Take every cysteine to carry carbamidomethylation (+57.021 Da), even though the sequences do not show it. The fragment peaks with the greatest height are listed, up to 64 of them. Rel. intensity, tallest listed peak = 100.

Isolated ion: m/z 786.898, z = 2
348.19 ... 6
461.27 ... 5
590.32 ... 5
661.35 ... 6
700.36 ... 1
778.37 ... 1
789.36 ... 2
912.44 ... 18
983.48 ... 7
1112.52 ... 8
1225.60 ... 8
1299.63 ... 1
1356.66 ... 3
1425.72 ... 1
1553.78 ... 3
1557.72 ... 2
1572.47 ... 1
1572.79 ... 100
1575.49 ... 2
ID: FK(+72.02)LEAPDADELPR
Probability: 0.75
Runners-up: none in contention
Observed mass: 1571.781 Da
Marked peaks:
* 348.19 = b2
* 461.27 = b3
* 590.32 = b4
* 661.35 = b5
* 700.36 = y6
* 912.44 = y8
* 983.48 = y9
* 1112.52 = y10
* 1225.60 = y11
* 1425.72 = y12
* 1572.79 = precursor

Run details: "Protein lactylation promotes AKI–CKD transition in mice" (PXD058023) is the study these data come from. The analysed material came from Mus musculus. Proteins were cut into peptides with trypsin. Analysis was carried out on timsTOF Pro. Charge deconvolution was applied to those fragments whose charge was readable.